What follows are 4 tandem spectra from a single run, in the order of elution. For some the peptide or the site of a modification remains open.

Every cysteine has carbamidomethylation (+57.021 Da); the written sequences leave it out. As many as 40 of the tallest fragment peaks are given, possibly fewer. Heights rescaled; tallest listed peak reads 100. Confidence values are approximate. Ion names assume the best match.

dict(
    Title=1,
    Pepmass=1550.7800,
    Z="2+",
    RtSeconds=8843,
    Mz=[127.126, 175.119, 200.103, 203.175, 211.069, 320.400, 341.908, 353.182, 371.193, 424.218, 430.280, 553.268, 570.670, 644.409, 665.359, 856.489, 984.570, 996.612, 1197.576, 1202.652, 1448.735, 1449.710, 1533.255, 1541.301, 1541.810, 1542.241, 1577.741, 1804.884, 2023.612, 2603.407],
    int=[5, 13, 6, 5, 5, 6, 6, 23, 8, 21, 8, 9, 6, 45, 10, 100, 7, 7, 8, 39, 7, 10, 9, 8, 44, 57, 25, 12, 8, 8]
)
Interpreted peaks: y8 (856.49), y6 (644.41), prec-18^2 M+1 (1541.81), y11 (1202.65), y14 (1577.74), b3-18 (353.18), b4-18 (424.22), y1 (175.12), y16 (1804.88), b6-18 (665.36), b5-17 (553.27), b3 (371.19), prec-18^2 (1541.30), y4 (430.28), y13 (1448.74), y9 (984.57), internal QA (200.10)
Peptide candidates:
- ELQAQLQEQQVQVEMDMSKPDLTAALR as its M+1 isotope, probability 75%
- none of these, probability 25%
Precursor neutral mass: 3099.545 Da (M+1 peak)

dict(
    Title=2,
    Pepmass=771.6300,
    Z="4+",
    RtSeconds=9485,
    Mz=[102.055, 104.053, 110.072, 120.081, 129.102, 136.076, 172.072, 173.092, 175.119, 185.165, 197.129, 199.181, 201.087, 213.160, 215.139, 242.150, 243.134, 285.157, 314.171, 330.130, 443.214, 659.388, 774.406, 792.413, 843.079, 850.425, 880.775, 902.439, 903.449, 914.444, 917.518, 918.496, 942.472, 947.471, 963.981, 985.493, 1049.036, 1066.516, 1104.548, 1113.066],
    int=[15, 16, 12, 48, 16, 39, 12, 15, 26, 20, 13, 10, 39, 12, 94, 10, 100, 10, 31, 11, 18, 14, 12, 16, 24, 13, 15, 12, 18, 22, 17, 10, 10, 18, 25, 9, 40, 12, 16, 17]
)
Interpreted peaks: b2 (243.13), a2 (215.14), imm F (120.08), y17^2 (1049.04), imm Y (136.08), internal EA (201.09), b3 (314.17), y1 (175.12), y15^2 (963.98), y14^2 (914.44), internal LV-28 (185.17), b4 (443.21), y7 (903.45), y18^2 (1113.07), y18-17^2 (1104.55), y12^2 (792.41), imm M (104.05), imm E (102.06), internal EA-28 (173.09), y5 (659.39), y8 (1066.52), internal LV (213.16), y6 (774.41), internal EAE (330.13)
Peptide candidates:
- LEAELGN[+0.9840]MQGLVEDFKNKYEDEINKR, probability 70%
- LEAELGNMQGLVEDFKNKYEDEINKR as its M+1 isotope, probability 20%
Precursor neutral mass: 3082.491 Da

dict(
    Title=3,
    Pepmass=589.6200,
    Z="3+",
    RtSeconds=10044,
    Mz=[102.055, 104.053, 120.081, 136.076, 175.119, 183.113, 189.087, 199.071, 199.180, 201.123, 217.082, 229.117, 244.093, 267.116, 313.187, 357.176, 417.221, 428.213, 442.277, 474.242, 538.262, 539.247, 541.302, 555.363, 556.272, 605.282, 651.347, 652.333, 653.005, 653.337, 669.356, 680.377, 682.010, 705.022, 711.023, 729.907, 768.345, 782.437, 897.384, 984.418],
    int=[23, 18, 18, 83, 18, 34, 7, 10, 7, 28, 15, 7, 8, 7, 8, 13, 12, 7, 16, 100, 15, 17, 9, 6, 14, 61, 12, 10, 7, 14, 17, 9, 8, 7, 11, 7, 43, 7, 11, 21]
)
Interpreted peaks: y5 (474.24), imm Y (136.08), y6 (605.28), y7 (768.35), internal LS-18 (183.11), internal LS (201.12), imm E (102.06), y9 (984.42), y1 (175.12), imm M (104.05), b5-17 (539.25), b6 (669.36), b5-18 (538.26), internal SE (217.08), b5 (556.27), b6-17 M+1 (653.34), internal LQD (357.18), b6-18 (651.35), y4 (417.22), y8 (897.38), internal SE-18 (199.07), b6-17 (652.33), b3 (313.19), internal QD (244.09), b7 (782.44), internal SE-28 (189.09), internal DL (229.12), internal ALQD (428.21)
Peptide candidates:
- QALQDLLSEYMGNAGR as its M+1 isotope, probability 90%
Precursor neutral mass: 1765.838 Da (M+1 peak)
Order not fixed by the main ion series: Q1-L3, Q4-D5, N13-G15

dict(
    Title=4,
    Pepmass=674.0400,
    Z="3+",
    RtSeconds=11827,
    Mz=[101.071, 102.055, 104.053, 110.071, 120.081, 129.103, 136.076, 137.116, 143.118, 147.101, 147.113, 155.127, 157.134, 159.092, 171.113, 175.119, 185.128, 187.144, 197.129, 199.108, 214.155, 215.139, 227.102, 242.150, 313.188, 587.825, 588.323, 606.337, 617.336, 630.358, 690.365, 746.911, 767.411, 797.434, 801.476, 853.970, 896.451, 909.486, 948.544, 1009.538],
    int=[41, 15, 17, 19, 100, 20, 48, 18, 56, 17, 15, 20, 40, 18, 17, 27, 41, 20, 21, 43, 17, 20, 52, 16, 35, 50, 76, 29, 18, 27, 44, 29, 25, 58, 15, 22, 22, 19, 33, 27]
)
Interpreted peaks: y13^2 (797.43), y11^2 (690.37), imm Q (101.07), b2 (185.13), a2 (157.13), b3 (313.19), y12^2 (746.91), y1 (175.12), y8 (1009.54), y5 (630.36), y6 (767.41), y7 (896.45), y14^2 (853.97), imm H (110.07), y15-17^2 (909.49), y10-17^2 (617.34), imm E (102.06)
Peptide candidates:
- LAQLTLEQILEHLDNLR as its M+1 isotope, probability 70%
- LAQ[+0.9840]LTLEQILEHLDNLR, probability 20%
Precursor neutral mass: 2019.098 Da (M+1 peak)

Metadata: Taxon: Homo sapiens. Sample details: material: prostate tissue, formalin-fixed paraffin-embedded; method: Super-SILAC spike-in standard, SAX fractionation, Q Exactive; extract: whole cell protein extract, FASP digest. Enzyme: trypsin. Fragmentation mode: HCD.